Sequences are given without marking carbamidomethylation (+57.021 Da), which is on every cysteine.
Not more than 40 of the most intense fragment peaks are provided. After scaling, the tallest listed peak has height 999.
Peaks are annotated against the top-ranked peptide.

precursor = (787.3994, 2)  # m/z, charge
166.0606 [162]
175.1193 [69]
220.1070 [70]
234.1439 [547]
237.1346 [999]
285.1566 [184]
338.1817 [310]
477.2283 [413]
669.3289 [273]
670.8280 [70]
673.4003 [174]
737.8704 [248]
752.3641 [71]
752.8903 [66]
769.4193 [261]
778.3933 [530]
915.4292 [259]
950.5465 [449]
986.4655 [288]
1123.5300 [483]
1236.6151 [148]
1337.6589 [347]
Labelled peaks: [(234.14, "y2 +SK"), (477.23, "y5 +AGD"), (915.43, "y9"), (986.47, "y10 +A"), (1123.53, "y11 +H"), (1236.62, "y12 +L"), (1337.66, "y13 +T"), (669.33, "y13++"), (737.87, "y14++ +H"), (237.13, "b2 +VH"), (338.18, "b3 +T"), (670.83, "b13++"), (778.39, "prec-H2O++")]
First choice: VHTLHAGHMIAGDSK
Reliability: 0.99
Theoretical neutral mass: 1572.7831 Da | Bond coverage: 8 of 14 | Species: Pseudomonas putida | Order not fixed by the main ion series: G7-I10, A11-D13, S14-K15

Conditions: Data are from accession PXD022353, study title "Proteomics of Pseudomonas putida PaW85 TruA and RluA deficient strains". The sample was prepared from Pseudomonas putida KT2440. Experimental condition: strain: PaW85 (KT2440 isogenic); material: whole cells; genotype: truA deletion; medium: M9 glucose + casamino acids; time: mid-log phase. The proteins had been digested by trypsin. Instrument for these spectra: LTQ Orbitrap XL.